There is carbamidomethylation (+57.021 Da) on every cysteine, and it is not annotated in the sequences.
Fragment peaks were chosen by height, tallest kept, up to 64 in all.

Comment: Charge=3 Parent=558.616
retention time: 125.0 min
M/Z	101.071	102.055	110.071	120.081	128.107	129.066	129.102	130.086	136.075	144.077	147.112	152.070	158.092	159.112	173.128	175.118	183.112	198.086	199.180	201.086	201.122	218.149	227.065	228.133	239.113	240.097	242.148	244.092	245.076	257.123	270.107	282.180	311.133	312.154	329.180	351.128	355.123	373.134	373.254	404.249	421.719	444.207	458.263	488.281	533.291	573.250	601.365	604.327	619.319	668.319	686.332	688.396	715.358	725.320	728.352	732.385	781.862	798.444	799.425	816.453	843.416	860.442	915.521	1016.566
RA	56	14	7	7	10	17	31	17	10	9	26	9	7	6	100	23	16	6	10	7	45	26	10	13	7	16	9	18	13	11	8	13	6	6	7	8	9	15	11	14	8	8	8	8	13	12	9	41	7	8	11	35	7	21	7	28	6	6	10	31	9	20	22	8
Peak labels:
ion	m/z
a2	173.128
imm Q	101.071
b2	201.122
y6	604.327
y1-H2O	129.102
y7	732.385
y1	147.112
y2	218.149
y8	860.442
int. QD	244.092
y1-NH3	130.086
b2-H2O	183.112
int. QDE	373.134
imm E	102.055
y4	404.249
int. DE	245.076
y5	533.291
b5	573.250
int. QQ	257.123
b6	686.332
int. DE-H2O	227.065
y8-NH3	843.416
int. LQ	242.148
int. QDE-H2O	355.123
b6-H2O	668.319
y8-H2O++	421.719
b4	444.207
int. AE	201.086
b3	329.180
y7-NH3	715.358
y13-H2O++	728.352
y3++	159.112
b3-NH3	312.154
Sequence: SLQDELQQQAESVAK (firm)
Mods: none
Elemental formula: C69H116N20O28
Cleavages seen: 13 of 14
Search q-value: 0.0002
Neutral mass: 1672.826 Da
Residues whose order the peaks leave open: S1-L2

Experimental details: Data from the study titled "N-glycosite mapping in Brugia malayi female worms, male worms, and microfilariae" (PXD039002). The biological material was derived from Brugia malayi. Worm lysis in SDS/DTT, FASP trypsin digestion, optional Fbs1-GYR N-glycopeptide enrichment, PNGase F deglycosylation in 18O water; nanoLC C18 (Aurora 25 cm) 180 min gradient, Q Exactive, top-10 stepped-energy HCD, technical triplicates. Experimental condition: material: whole worms; time: adult male; treatment: PNGase F deglycosylation in 18O water; extract: total tryptic peptides (no enrichment). Proteins were subjected to digestion with trypsin. Instrument: Q Exactive.